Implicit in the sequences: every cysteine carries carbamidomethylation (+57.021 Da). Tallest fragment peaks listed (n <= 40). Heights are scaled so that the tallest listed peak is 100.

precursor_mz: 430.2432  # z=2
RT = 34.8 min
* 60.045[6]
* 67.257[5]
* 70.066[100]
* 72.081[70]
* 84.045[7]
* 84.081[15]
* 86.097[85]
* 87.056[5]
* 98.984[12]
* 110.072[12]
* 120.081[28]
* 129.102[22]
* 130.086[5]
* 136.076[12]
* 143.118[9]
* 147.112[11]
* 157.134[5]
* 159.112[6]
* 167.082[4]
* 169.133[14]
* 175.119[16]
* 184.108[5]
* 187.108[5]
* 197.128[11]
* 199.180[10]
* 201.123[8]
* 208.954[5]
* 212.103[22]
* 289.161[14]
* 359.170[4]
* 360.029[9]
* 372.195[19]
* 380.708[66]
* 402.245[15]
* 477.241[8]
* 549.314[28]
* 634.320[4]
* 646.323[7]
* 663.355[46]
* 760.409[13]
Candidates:
  VPNFLNR | firm, 99%
Molecular formula: C39H62N12O10
Calculated mass: 858.4712 Da
Error: +0.8 ppm
Explained intensity: 76%
Backbone bonds with an ion: 6 of 6
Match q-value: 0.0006
Organism: Toxoplasma gondii
Neutral mass: 858.472 Da
Stretches of unproven order: none
Labelled peaks: 70.066 imm P; 72.081 imm V; 86.097 imm L/I; 87.056 imm N; 120.081 imm F; 169.133 a2; 175.119 y1; 184.108 internal PN-CO; 197.128 b2; 212.103 internal PN; 289.161 y2; 359.170 internal PNF; 372.195 y6-NH3^2; 380.708 y6^2; 402.245 y3; 549.314 y4; 646.323 y5-NH3; 663.355 y5; 760.409 y6

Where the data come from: Origin (species): Toxoplasma gondii GT1. RON4 immunoprecipitate run into SDS-PAGE gel, in-gel trypsin digestion, nanoLC (Easy nLC 1000, C18) on Q Exactive Plus Orbitrap. For digestion, trypsin was used. Measured on Q Exactive Plus.